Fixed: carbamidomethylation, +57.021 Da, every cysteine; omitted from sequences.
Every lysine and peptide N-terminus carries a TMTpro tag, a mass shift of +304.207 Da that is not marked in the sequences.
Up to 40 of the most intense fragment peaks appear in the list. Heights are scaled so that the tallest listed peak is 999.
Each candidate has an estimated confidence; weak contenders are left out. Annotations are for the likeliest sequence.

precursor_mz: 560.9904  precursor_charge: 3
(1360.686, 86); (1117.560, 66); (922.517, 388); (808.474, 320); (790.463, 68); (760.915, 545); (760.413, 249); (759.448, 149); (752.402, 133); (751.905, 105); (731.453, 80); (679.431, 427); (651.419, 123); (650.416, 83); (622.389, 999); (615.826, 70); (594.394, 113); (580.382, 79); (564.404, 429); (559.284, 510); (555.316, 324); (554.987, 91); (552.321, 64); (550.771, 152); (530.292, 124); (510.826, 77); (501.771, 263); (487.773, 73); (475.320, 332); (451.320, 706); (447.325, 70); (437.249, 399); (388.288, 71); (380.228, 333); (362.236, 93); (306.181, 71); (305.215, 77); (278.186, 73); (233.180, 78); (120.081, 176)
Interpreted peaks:
451.32  y1
564.40  y2
679.43  y3
808.47  y4
922.52  y5
530.29  y6²⁺
362.24  b1
475.32  b2
622.39  b3
759.45  b4
380.23  b4²⁺
437.25  b5²⁺
501.77  b6²⁺
1117.56  b7
559.28  b7²⁺
615.83  b8²⁺
790.46  y4-H2O
550.77  b7-NH3²⁺
447.33  a2
594.39  a3
731.45  a4
554.99  prec-H2O³⁺
555.32  prec-NH3³⁺
120.08  imm(F)
305.22  intact tag
Candidate: GIFHNEDLK (99%)
Modifications: only the fixed ones; Elemental formula: C64[13C]14H123N15[15N]4O21; Calculated mass: 1679.9492 Da; Precursor mass error: +0.1 ppm; Backbone bonds with an ion: 8 of 8; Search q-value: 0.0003; Protein: Ryanodine receptor 2 (Ryr2, E9Q401); Protein positions: 1833-1841; Observed mass: 1679.949 Da; Cleavage: one end was not made by the enzyme

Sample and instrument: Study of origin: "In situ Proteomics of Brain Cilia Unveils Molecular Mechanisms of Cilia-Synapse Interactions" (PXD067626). Sample from Mus musculus. Experimental condition: extract: streptavidin-enriched biotinylated proteins; fraction: fraction 6. Proteins were cut into peptides with trypsin. The experiment used HCD for fragmentation.